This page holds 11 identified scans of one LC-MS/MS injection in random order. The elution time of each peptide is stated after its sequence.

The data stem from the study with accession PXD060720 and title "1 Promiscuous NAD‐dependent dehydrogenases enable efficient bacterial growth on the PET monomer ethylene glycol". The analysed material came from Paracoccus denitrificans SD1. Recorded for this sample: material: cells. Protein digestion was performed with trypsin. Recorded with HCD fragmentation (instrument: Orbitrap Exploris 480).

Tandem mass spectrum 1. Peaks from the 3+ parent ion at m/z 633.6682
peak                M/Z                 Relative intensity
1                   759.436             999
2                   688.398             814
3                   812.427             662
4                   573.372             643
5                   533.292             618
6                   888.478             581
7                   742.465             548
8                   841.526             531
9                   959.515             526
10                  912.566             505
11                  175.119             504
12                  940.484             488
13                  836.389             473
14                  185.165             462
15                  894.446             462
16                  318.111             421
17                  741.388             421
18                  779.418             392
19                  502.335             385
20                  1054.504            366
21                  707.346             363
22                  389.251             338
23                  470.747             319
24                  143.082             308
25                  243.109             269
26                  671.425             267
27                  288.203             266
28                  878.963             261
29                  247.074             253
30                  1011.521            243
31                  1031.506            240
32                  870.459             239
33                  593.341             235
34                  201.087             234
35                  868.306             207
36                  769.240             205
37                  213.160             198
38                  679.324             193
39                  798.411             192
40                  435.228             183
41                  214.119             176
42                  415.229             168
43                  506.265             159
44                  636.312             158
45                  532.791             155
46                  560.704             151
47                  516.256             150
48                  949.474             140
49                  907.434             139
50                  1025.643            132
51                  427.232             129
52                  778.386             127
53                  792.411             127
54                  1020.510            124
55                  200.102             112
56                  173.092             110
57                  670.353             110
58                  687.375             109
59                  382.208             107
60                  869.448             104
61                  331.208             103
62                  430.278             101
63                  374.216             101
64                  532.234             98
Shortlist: {"AAALREEAQAEADALTIR": "firm"}
Annotated peaks: b2 (143.082), internal EA-CO (173.092), y1 (175.119), internal AQ (200.102), internal EA (201.087), b3 (214.119), y2 (288.203), y3 (389.251), b9++ (470.747), y4 (502.335), b10++ (506.265), y5 (573.372), y6 (688.398), b7 (741.388), y7 (759.436), y14-NH3++ (778.386), b8 (812.427), y16++ (878.963), y8 (888.478), b9 (940.484), y9 (959.515), b10 (1011.521)
Probable co-eluting peptide: MDALEAFDAQR (2+), giving b2 (247.074), b3 (318.111), y3 (374.216), y5 (636.312), y6 (707.346), y7 (836.389), y8 (949.474), y9 (1020.510)
RT: 57.1 min

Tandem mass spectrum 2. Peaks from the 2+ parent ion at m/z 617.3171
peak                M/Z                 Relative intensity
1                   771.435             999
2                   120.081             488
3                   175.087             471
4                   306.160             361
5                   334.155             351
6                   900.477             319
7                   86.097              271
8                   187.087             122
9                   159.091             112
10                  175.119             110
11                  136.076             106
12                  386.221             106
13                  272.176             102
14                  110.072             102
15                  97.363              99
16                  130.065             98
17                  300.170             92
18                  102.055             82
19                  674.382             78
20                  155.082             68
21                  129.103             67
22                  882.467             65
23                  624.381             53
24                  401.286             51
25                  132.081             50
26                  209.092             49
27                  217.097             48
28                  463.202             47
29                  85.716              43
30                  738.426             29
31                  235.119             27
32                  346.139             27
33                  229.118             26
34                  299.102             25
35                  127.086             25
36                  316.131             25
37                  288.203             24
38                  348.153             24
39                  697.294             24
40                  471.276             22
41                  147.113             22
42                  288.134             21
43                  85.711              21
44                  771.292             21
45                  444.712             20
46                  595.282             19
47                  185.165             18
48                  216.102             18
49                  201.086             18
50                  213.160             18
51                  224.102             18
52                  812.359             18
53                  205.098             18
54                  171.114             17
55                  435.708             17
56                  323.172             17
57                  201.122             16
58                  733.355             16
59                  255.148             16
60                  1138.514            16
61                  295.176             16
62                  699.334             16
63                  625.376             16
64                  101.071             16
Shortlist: {"FWEPGSEILR": "firm"}
Annotated peaks: immonium L/I (86.097), immonium E (102.055), immonium F (120.081), internal PG-CO (127.086), internal PG (155.082), immonium W (159.091), y1 (175.119), internal WE-CO (288.134), y2 (288.203), a2 (306.160), internal WE (316.131), b2 (334.155), y7++ (386.221), y3 (401.286), y6 (674.382), y7 (771.435), y8-H2O (882.467), y8 (900.477)
RT: 68.2 min

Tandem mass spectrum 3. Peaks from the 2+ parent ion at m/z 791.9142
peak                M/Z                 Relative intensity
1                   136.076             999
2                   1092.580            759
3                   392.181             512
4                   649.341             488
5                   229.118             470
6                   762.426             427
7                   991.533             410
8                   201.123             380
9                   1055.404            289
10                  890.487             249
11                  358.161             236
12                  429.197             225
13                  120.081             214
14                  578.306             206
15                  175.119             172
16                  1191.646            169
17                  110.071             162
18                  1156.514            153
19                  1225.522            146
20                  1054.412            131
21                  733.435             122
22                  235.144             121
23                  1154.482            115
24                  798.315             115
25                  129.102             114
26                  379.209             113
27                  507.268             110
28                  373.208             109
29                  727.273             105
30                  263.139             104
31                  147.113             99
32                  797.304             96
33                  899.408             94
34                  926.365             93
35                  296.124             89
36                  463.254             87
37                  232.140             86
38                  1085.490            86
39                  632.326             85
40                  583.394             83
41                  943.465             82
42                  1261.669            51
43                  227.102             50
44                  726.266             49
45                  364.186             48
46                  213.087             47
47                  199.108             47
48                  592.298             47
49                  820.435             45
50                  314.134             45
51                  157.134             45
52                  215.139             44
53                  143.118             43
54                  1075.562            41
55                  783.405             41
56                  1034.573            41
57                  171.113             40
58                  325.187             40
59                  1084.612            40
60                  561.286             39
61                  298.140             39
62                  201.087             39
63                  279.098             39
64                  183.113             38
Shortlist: {"LDYVTTQIAAQFGR": "firm"}
Annotated peaks: immonium F (120.081), immonium Y (136.076), y1 (175.119), a2 (201.123), b2 (229.118), y2 (232.140), internal YV-CO (235.144), internal YV (263.139), internal DY (279.098), a3 (364.186), y3 (379.209), b3 (392.181), y4 (507.268), y5 (578.306), b5 (592.298), y6 (649.341), y7 (762.426), prec-NH3++ (783.405), y8 (890.487), y9 (991.533), y10-NH3 (1075.562), y10 (1092.580), y11 (1191.646)
RT: 73.0 min

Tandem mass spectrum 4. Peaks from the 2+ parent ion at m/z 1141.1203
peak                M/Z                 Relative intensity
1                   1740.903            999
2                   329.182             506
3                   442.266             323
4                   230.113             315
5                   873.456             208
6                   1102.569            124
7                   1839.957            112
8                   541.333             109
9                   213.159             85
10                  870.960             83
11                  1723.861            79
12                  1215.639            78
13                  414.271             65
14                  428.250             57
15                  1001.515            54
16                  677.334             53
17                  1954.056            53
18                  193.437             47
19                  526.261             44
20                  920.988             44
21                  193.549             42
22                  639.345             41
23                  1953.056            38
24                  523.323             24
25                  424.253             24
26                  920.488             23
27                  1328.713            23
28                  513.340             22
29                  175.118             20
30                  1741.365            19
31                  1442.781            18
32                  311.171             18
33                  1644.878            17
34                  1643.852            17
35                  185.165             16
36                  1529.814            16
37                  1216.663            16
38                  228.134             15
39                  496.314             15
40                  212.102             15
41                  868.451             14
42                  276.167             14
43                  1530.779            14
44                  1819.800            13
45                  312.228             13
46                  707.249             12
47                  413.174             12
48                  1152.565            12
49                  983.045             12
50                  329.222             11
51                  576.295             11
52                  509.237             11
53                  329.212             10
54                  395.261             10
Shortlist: {"TQVIVPNSNLITQPVTNWTR": "firm"}
Annotated peaks: y1 (175.118), internal VI-CO (185.165), b2-H2O (212.102), internal VI (213.159), internal QV (228.134), b2 (230.113), y2 (276.167), b3-H2O (311.171), internal VIV (312.228), b3 (329.182), internal PNSN (413.174), a4 (414.271), b4-H2O (424.253), internal SNLI (428.250), b4 (442.266), a5 (513.340), b5-H2O (523.323), internal PNSNL (526.261), b5 (541.333), y4 (576.295), internal PNSNLI (639.345), y5 (677.334), y15++ (870.960), y7 (873.456), y16++ (920.488), y16++ M+1 (920.988), y8 (1001.515), y9 (1102.569), y10 (1215.639), y11 (1328.713), y12 (1442.781), y13 (1529.814), y14 (1643.852), y15-NH3 (1723.861), y15 (1740.903), y16 (1839.957), y17 (1953.056), y17 M+1 (1954.056)
RT: 82.7 min

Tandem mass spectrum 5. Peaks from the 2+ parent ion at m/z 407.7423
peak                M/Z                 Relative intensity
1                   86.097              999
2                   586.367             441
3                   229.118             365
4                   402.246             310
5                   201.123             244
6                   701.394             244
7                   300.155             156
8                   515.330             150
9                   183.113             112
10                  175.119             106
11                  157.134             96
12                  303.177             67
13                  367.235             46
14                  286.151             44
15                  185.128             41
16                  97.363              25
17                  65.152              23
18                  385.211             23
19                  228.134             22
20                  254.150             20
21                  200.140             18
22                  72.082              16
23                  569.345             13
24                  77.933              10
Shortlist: {"LDAIVQR": "firm"}
Annotated peaks: immonium V (72.082), immonium L/I (86.097), internal AI-CO (157.134), y1 (175.119), internal AI (185.128), internal VQ-CO (200.140), a2 (201.123), internal VQ (228.134), b2 (229.118), y2-NH3 (286.151), b3 (300.155), y2 (303.177), y3 (402.246), y4 (515.330), y5-NH3 (569.345), y5 (586.367), y6 (701.394)
RT: 23.6 min

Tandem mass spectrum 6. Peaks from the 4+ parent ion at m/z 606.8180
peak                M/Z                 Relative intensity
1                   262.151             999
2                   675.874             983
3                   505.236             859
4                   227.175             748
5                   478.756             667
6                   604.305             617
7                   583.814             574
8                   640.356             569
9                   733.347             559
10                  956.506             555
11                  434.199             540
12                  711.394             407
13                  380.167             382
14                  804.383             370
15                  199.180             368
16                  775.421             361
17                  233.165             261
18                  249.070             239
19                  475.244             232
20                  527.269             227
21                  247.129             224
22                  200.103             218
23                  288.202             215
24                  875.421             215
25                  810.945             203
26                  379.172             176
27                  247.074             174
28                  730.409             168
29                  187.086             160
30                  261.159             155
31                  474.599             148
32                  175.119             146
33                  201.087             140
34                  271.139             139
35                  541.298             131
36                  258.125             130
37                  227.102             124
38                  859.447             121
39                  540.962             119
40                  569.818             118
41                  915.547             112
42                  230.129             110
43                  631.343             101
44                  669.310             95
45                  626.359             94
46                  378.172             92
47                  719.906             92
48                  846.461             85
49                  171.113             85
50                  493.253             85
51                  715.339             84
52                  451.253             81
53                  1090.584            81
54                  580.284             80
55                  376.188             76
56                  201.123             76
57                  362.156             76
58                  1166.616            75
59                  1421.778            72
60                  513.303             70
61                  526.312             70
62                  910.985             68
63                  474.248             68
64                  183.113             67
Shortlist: {"FLDKPHVTDLLAAQAAEVAGDSR": "firm"}
Annotated peaks: internal VA (171.113), y1 (175.119), internal VT-H2O (183.113), internal LL-CO (199.180), internal AQ (200.103), internal AE (201.087), internal VT (201.123), internal LL (227.175), a2 (233.165), b2 (261.159), y2 (262.151), internal AAQ (271.139), b3 (376.188), y4 (434.199), b13+++ (474.599), y5 (505.236), b9++ (527.269), b15+++ (540.962), b15+++ M+1 (541.298), b10++ (583.814), y6 (604.305), b11++ (640.356), b12++ (675.874), b13++ (711.394), y7-H2O (715.339), y7 (733.347), b14++ (775.421), y8 (804.383), b15++ (810.945), b16++ (846.461), y9 (875.421), b17++ (910.985), b10 (1166.616), b13 (1421.778)
RT: 74.6 min

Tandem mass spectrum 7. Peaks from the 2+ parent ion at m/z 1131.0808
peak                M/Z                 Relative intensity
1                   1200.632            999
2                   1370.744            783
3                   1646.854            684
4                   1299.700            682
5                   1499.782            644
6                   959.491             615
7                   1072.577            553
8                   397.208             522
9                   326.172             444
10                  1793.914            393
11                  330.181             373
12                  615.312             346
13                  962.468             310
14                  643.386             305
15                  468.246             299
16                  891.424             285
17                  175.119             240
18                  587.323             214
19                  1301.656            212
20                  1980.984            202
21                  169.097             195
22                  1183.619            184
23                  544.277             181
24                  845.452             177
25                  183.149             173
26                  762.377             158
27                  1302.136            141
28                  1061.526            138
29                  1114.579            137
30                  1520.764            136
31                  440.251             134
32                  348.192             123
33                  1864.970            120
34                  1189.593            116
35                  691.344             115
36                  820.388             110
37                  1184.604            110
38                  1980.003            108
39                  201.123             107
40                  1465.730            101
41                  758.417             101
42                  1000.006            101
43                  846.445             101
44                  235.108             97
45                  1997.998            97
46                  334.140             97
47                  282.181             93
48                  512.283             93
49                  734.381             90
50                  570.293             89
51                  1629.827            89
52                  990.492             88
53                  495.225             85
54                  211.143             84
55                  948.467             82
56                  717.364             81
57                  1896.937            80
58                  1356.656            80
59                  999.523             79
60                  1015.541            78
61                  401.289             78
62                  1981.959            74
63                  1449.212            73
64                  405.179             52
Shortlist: {"APIDAFFEAVQINSDNQILR": "firm"}
Annotated peaks: b2 (169.097), y1 (175.119), internal PI-CO (183.149), internal PI (211.143), b3 (282.181), internal PID (326.172), internal DAF (334.140), b4 (397.208), y3 (401.289), a5 (440.251), b5 (468.246), internal AFFE (495.225), internal PIDAF (544.277), a6 (587.323), b6 (615.312), y5 (643.386), internal PIDAFF (691.344), y6 (758.417), b7 (762.377), y7 (845.452), b8 (891.424), y8 (959.491), b9 (962.468), y17++ (990.492), b10 (1061.526), y9 (1072.577), y10-NH3 (1183.619), b11 (1189.593), y10 (1200.632), y11 (1299.700), y12 (1370.744), y13 (1499.782), y14-NH3 (1629.827), y14 (1646.854), y15 (1793.914), y16 (1864.970), y17 (1980.003)
RT: 104.5 min

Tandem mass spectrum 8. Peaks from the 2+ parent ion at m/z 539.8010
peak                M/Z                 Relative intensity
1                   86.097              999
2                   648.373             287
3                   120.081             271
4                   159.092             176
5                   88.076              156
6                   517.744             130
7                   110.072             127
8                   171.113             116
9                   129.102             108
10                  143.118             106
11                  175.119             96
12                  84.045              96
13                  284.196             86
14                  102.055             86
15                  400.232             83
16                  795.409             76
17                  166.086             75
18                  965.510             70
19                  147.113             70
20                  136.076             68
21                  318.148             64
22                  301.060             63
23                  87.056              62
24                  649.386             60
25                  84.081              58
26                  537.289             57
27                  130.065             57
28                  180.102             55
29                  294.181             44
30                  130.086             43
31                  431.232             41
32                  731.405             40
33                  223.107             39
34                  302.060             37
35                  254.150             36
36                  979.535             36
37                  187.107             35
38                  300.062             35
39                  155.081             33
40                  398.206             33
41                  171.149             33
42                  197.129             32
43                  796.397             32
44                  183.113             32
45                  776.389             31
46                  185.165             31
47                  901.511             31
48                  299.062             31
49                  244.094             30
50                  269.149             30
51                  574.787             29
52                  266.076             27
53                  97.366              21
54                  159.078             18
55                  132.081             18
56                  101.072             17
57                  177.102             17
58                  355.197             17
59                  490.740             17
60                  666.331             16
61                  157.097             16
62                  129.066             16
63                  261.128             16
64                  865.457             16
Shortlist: {"IGIM[+15.9949]PGSIFK": "firm"}
Annotated peaks: immonium K-NH3 (84.081), immonium L/I (86.097), immonium F (120.081), y1-H2O (129.102), y1-NH3 (130.086), a2 (143.118), y1 (147.113), internal PG (155.081), b2 (171.113), internal IM[+15.9949] (261.128), b3 (284.196), y2 (294.181), internal GIM[+15.9949] (318.148), internal PGSI (355.197), y7++ (398.206), b4 (431.232), y6 (648.373), y7-CH4SO (731.405), y7 (795.409), y9-CH4SO (901.511), y9 (965.510)
RT: 69.1 min

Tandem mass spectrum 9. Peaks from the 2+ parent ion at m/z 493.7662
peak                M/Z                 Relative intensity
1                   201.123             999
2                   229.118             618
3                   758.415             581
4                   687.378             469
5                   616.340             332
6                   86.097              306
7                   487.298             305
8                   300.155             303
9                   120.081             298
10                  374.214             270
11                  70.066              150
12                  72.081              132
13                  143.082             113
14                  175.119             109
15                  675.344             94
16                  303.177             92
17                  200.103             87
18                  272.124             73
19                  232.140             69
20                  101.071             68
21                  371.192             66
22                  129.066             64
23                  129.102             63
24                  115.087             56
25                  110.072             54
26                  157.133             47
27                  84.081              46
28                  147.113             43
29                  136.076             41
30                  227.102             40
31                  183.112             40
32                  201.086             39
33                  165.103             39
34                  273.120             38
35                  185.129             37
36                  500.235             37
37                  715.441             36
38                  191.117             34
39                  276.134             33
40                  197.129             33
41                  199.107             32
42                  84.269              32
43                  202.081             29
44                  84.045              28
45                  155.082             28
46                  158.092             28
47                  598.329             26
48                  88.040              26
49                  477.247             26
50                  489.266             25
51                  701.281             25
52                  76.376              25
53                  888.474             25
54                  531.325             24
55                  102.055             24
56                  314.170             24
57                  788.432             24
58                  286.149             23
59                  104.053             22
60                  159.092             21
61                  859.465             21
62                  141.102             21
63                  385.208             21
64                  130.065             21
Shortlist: {"DLAAEIAAGR": "firm"}
Annotated peaks: immonium E-H2O (84.045), immonium L/I (86.097), a1 (88.040), internal AG-CO (101.071), immonium E (102.055), internal AA-CO (115.087), internal AG (129.066), internal AA (143.082), internal LA-CO (157.133), y1-NH3 (158.092), y1 (175.119), internal LA (185.129), internal AAG (200.103), internal AE (201.086), a2 (201.123), b2 (229.118), y2 (232.140), internal AAE (272.124), y3-NH3 (286.149), b3 (300.155), y3 (303.177), internal AEI (314.170), b4 (371.192), y4 (374.214), internal LAAE (385.208), y5 (487.298), b5 (500.235), y6-H2O (598.329), y6 (616.340), y7 (687.378), y8 (758.415)
RT: 45.7 min

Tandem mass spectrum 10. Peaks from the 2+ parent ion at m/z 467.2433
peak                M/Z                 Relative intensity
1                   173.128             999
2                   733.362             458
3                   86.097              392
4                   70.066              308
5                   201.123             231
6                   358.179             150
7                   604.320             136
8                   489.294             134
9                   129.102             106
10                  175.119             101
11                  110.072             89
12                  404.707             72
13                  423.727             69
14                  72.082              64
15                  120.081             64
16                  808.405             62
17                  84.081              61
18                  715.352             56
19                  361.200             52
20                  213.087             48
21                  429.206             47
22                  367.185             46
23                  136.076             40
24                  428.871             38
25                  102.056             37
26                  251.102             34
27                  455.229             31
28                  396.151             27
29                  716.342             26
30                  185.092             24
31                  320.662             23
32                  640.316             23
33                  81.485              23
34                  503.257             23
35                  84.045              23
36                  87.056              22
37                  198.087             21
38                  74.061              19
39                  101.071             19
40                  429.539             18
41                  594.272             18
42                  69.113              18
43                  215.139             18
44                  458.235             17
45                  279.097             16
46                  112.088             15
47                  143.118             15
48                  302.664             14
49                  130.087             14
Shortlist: {"SIEDKWR": "firm"}
Annotated peaks: immonium E-H2O (84.045), immonium K-NH3 (84.081), immonium L/I (86.097), immonium E (102.056), immonium R-NH3 (112.088), a2 (173.128), y1 (175.119), b2 (201.123), y4++ (302.664), y5-H2O++ (358.179), y2 (361.200), y5++ (367.185), y6++ (423.727), prec-H2O++ (458.235), y3 (489.294), y4 (604.320), y5-H2O (715.352), y5-NH3 (716.342), y5 (733.362)
RT: 22.1 min

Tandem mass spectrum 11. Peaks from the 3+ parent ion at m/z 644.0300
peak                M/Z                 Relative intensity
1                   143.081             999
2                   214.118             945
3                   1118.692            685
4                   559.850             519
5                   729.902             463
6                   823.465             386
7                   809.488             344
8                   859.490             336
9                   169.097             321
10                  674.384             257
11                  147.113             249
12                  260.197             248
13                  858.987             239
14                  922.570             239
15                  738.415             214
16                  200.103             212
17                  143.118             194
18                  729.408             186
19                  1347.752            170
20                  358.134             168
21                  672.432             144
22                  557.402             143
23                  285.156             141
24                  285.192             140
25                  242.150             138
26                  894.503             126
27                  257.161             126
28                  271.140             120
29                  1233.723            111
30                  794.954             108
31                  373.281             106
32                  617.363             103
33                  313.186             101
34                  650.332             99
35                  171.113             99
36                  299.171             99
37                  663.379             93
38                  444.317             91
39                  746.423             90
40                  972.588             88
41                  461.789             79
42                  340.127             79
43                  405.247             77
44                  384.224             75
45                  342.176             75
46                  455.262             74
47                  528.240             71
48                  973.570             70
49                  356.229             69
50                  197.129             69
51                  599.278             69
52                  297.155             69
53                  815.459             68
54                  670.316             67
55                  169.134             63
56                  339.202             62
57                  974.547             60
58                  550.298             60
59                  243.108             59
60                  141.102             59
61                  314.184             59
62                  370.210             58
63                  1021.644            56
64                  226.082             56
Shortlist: {"AAAAGLQNDPVLHDLALLK": "firm"}
Annotated peaks: b2 (143.081), internal GL-CO (143.118), y1 (147.113), internal PV-CO (169.134), internal GL (171.113), internal PV (197.129), internal AAG (200.103), b3 (214.118), internal LQ (242.150), internal QN (243.108), a4 (257.161), y2 (260.197), internal AAAG (271.140), b4 (285.156), internal GLQ (299.171), internal AAGL (313.186), a5 (314.184), b5 (342.176), internal QND (358.134), internal AGLQ (370.210), y3 (373.281), y7++ (405.247), y4 (444.317), b6 (455.262), y8++ (461.789), y5 (557.402), y10++ (559.850), y11++ (617.363), y6 (672.432), y12++ (674.384), y13-H2O++ (729.408), y13-NH3++ (729.902), y13++ (738.415), y14++ (794.954), y7 (809.488), y15++ (823.465), y16++ (858.987), y16++ M+1 (859.490), y17++ (894.503), y8 (922.570), y9 (1021.644), y10 (1118.692), y11 (1233.723), y12 (1347.752)
RT: 86.2 min